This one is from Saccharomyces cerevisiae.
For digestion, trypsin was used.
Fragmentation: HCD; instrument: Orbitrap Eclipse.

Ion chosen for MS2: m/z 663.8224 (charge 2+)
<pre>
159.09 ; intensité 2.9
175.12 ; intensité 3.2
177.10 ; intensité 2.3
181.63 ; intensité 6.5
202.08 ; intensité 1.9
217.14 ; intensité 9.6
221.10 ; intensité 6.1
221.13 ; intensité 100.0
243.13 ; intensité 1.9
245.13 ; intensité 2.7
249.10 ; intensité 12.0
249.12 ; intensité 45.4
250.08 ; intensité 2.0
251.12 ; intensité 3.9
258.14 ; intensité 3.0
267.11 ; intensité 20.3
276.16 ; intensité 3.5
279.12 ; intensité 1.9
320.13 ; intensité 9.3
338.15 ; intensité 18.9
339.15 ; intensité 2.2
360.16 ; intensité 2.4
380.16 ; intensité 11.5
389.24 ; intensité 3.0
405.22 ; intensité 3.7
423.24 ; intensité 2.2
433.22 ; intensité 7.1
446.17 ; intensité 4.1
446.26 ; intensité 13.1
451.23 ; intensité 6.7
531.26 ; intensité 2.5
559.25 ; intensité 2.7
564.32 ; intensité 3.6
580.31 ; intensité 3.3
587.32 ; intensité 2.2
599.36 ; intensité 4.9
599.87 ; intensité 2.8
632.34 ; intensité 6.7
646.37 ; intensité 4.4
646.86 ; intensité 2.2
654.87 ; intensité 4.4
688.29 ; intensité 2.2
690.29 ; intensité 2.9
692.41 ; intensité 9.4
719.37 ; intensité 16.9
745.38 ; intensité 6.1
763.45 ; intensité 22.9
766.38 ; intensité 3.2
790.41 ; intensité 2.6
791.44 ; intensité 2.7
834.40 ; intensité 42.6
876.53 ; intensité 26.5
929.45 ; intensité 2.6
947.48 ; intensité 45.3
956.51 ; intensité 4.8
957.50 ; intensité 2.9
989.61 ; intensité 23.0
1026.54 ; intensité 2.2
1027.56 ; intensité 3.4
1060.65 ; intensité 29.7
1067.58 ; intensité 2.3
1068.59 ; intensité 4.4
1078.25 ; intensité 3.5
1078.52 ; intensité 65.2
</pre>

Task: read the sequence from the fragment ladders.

For precursor m/z 663.8224 and charge 2+: neutral mass 1325.630 Da.

y series, read from the C-terminus, beginning at water plus a proton (19.018):
y2 276.16: +257.14 = a gap that could be E + K, or R + T
y3 389.24: +113.08 = L/I
y4 446.26: +57.02 = G
y5 632.34: +186.08 = W
y6 719.37: +87.03 = S
y7 834.40: +115.03 = D
y8 947.48: +113.08 = L/I
y9 1078.52: +131.04 = M
MH+ - last y ion: 248.12 = a gap that could be F + T

Take a proton (1.007) as the start and read the b series from the N-terminus:
b2 249.12: +248.11 = a gap that could be F + T
b3 380.16: +131.04 = M

Together the steps give (248.11 Da)MLDSWGL(257.14 Da), with each open stretch written as its mass. Read L as L or I.

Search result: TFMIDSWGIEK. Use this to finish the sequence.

TF accounts for the 248.11 gap (calc. 248.116).
EK accounts for the 257.14 gap (calc. 257.138).
Its calculated mass is 1325.633 Da, and the precursor gives 1325.630.

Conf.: near certain, 99%
Explained peaks: imm W 159.09; internal MI-CO 217.14; a2 221.13; internal IE 243.13; internal MI 245.13; b2 249.12; internal FM-CO 251.12; y2-H2O 258.14; y2 276.16; internal FM 279.12; internal MID 360.16; b3 380.16; y3 389.24; internal DSWG 446.17; y4 446.26; y9-NH3 2+ 531.26; y5 632.34; y6 719.37; y7 834.40; y8 947.48; y9 1078.52